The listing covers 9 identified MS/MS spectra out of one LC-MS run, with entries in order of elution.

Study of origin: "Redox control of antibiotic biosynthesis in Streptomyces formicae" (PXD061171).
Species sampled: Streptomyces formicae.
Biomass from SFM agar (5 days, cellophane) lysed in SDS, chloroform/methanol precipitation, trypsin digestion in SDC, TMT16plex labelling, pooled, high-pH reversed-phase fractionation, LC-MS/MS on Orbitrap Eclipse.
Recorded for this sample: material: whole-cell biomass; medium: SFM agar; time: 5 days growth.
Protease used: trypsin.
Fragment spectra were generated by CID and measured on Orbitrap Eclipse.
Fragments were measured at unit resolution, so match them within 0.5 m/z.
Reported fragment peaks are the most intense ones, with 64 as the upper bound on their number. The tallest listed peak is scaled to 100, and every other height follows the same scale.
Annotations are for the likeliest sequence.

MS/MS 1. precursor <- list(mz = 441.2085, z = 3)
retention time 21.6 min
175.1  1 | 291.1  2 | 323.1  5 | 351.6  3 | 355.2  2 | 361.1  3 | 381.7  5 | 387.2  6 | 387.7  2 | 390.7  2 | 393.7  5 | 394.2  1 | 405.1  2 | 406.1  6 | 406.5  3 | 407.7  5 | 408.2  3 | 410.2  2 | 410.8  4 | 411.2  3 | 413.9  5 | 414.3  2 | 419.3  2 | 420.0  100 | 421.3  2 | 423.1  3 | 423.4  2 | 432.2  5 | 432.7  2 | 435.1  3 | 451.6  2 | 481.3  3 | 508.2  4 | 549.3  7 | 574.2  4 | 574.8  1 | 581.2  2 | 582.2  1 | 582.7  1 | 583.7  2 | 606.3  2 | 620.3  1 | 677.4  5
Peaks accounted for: 361.1 = y3 +GER, 508.2 = y4 +M(+15.99), 323.1 = y5^2 +H, 387.2 = y7^2 +AG, 549.3 = b2 +(+304.21)-DE, 677.4 = b4 +AG, 407.7 = b5^2 +H, 481.3 = b6^2 +M(+15.99), 574.2 = b8^2 +GE
Likeliest peptide: (+304.21)-DEAGHM(+15.99)GER (confidence 99%)

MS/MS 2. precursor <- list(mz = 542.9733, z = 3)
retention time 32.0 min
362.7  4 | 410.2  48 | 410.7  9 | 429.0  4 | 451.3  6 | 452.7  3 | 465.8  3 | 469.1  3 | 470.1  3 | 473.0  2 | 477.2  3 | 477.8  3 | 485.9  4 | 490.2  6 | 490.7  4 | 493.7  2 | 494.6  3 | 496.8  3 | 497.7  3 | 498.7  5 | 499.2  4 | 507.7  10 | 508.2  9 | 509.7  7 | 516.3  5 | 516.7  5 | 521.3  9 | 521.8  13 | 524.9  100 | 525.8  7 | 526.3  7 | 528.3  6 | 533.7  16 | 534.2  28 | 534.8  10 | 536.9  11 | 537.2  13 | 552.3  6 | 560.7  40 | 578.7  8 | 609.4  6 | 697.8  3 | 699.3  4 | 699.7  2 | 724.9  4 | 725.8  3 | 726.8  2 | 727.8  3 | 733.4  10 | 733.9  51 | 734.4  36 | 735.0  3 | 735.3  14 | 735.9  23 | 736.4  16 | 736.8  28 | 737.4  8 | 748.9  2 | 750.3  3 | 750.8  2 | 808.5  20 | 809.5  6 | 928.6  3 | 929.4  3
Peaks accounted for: 451.3 = y1 +K(+304.21), 552.3 = y2 +T, 609.4 = y3 +G, 808.5 = y6 +GAA, 410.2 = b4^2, 537.2 = precursor-H2O^3, 809.5 = y6 M+1
Likeliest peptide: (+304.21)-NREDGAAGTK(+304.21) (confidence 90%)

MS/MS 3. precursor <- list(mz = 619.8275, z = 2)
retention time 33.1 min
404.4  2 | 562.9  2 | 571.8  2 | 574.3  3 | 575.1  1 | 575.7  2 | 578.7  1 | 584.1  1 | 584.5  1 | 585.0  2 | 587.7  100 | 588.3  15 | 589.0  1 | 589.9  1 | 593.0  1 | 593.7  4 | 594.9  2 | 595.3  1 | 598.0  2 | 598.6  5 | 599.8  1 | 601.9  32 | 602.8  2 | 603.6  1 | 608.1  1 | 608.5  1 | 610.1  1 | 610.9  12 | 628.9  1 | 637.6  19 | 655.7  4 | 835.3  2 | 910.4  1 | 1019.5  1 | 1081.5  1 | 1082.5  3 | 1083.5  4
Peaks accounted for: 574.3 = y6, 835.3 = y9 +GM(+15.99)G, 637.6 = a4, 610.9 = precursor-H2O^2, 575.1 = y6 M+1
Likeliest peptide: (+304.21)-VGM(+15.99)GASSPGR (confidence 90%)

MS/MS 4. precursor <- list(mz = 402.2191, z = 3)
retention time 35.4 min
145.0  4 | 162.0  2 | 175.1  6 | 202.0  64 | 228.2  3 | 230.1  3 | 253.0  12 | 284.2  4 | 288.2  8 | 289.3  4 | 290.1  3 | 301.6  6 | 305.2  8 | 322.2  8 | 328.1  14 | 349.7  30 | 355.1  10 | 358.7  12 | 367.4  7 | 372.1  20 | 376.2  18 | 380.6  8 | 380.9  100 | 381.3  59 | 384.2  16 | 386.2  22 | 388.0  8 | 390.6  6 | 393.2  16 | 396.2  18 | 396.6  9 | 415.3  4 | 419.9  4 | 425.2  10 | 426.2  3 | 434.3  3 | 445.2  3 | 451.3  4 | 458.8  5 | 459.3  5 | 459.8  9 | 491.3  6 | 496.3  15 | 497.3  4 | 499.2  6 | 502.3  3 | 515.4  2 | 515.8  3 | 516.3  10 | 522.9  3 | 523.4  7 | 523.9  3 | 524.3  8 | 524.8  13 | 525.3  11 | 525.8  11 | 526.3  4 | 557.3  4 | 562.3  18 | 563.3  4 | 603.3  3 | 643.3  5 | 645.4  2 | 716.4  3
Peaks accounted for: 175.1 = y1 +R, 288.2 = y2 +L, 425.2 = y3 +H, 496.3 = y4 +A, 643.3 = y5 +M(+15.99), 322.2 = y5^2, 386.2 = y7^2 +GA, 434.3 = b1 +(+304.21)-E, 491.3 = b2 +G, 562.3 = b3 +A, 355.1 = b4^2 +M(+15.99), 396.2 = precursor-H2O^3, 426.2 = y3 M+1, 497.3 = y4 M+1, 563.3 = b3 M+1
Likeliest peptide: (+304.21)-EGAM(+15.99)AHLR (confidence 99%)

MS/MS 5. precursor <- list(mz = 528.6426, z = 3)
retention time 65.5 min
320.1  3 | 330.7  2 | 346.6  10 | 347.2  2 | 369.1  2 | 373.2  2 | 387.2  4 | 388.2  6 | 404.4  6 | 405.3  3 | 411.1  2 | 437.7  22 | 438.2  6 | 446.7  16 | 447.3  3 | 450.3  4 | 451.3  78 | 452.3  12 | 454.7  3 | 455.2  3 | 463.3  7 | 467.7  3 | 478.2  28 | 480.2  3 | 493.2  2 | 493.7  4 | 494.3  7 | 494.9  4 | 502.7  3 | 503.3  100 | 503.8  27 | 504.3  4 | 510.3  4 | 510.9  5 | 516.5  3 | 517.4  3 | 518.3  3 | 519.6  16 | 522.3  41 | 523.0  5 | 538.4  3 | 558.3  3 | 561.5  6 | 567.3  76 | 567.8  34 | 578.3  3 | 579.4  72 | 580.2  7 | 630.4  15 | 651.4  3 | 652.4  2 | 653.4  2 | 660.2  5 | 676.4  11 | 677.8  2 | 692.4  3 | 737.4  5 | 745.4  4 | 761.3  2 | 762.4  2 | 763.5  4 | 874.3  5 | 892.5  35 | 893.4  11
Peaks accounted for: 451.3 = y1 +K(+304.21), 522.3 = y2 +A, 579.4 = y3 +G, 692.4 = y4 +L, 346.6 = y4^2, 676.4 = b3 +(+304.21)-EEL, 763.5 = b4 +S, 892.5 = b5 +E, 446.7 = b5^2, 503.3 = b6^2 +L, 567.3 = b8^2 +GA, 437.7 = b5-H2O^2, 452.3 = y1 M+1, 580.2 = y3 M+1, 893.4 = b5 M+1
Likeliest peptide: (+304.21)-EELSELGAK(+304.21) (confidence 99%)

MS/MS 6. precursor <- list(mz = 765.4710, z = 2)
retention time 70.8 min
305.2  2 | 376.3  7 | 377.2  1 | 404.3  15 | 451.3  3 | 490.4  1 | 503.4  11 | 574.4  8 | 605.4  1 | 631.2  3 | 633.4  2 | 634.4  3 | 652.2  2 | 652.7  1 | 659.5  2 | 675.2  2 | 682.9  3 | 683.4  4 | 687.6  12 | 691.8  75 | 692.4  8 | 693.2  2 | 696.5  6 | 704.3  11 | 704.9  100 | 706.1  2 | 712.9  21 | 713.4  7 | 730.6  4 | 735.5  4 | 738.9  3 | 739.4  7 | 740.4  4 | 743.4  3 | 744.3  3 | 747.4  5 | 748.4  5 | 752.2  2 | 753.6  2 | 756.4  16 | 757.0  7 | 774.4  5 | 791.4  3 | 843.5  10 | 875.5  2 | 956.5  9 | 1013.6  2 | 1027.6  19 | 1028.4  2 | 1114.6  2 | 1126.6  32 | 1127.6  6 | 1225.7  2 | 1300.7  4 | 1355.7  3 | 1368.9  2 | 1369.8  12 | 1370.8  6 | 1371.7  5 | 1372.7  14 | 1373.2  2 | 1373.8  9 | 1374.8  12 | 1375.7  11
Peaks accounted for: 843.5 = y8, 956.5 = y9 +L, 1027.6 = y10 +A, 1126.6 = y11 +V, 404.3 = b1 +(+304.21)-V, 503.4 = b2 +V, 574.4 = b3 +A, 687.6 = b4 +L, 774.4 = b5 +S, 1013.6 = b8 +PAA, 1114.6 = b9 +T, 1355.7 = b11 +LQ, 739.4 = y7-NH3, 376.3 = a1, 1028.4 = y10 M+1, 1127.6 = y11 M+1
Likeliest peptide: (+304.21)-VVALSPAATLQR (confidence 99%)

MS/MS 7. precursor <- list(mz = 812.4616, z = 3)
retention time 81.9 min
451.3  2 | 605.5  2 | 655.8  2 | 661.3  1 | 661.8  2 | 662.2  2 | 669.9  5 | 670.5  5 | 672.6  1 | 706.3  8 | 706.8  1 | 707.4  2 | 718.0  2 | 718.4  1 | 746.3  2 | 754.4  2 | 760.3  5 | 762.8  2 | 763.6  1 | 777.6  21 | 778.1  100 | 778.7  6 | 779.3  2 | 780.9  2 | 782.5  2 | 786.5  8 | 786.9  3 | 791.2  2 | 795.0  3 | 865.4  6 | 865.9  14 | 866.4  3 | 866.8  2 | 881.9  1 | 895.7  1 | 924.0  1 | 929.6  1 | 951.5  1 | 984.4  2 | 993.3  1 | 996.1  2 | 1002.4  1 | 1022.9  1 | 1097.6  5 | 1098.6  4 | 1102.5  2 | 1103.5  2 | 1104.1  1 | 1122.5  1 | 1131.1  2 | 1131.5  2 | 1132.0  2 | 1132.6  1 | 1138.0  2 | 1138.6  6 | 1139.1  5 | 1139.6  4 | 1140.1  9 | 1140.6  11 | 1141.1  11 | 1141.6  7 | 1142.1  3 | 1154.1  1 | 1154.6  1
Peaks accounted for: 1097.6 = y11, 865.9 = y14^2 +AK(+304.21)E, 706.3 = b5, 777.6 = b6 +A, 669.9 = b8^2 +K(+304.21)E, 1098.6 = y11 M+1
Likeliest peptide: (+304.21)-SAAGDAK(+304.21)EPAGLLAELSAR (confidence 90%)

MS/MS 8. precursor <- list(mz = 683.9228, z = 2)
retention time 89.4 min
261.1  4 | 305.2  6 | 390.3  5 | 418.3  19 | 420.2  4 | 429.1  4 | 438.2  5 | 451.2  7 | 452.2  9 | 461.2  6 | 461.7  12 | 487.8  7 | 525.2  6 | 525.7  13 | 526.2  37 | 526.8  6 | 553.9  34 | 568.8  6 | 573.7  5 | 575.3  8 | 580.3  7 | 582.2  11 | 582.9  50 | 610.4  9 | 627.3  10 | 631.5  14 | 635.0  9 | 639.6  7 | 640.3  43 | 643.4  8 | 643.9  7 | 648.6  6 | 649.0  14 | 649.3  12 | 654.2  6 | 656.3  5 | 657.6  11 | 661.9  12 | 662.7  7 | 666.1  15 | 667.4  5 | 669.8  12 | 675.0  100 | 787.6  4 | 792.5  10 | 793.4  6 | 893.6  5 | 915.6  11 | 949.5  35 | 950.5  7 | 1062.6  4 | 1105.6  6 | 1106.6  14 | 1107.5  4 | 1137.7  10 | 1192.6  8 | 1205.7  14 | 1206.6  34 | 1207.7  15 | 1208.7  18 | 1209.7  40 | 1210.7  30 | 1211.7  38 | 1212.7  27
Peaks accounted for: 575.3 = y5, 787.6 = y7 +LV, 915.6 = y8 +Q, 452.2 = b1 +(+304.21)-F, 580.3 = b2 +Q, 792.5 = b4 +LV, 893.6 = b5 +T, 1105.6 = b7 +VL, 1192.6 = b8 +S, 656.3 = y6-H2O, 675.0 = precursor-H2O^2, 793.4 = b4 M+1
Likeliest peptide: (+304.21)-FQLVTVLSR (confidence 90%)

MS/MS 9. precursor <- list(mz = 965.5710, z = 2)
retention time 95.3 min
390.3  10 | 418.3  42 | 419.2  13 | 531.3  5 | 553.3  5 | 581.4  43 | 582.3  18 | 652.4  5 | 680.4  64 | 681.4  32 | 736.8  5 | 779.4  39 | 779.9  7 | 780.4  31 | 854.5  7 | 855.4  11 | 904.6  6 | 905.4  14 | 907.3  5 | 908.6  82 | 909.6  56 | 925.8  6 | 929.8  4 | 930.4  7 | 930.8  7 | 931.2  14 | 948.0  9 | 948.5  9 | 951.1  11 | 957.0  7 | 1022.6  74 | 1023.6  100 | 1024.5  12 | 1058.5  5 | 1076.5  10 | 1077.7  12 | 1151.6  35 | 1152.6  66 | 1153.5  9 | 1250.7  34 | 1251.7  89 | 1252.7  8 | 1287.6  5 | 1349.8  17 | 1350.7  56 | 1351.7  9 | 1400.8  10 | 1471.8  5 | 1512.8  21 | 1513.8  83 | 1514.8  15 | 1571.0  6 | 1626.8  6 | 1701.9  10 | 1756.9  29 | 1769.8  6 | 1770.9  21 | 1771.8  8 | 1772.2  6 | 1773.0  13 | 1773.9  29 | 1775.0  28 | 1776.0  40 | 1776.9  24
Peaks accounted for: 531.3 = y5, 854.5 = y8 +PLI, 1022.6 = y10 +PA, 1151.6 = y11 +E, 1250.7 = y12 +V, 1349.8 = y13 +V, 1512.8 = y14 +Y, 418.3 = b1 +(+304.21)-L, 581.4 = b2 +Y, 680.4 = b3 +V, 779.4 = b4 +V, 908.6 = b5 +E, 1076.5 = b7 +PA, 1058.5 = b7-H2O, 390.3 = a1, 553.3 = a2, 652.4 = a3, 419.2 = b1 M+1, 582.3 = b2 M+1, 681.4 = b3 M+1, 909.6 = b5 M+1
Likeliest peptide: (+304.21)-LYVVEPAPLIAVADR (confidence 99%)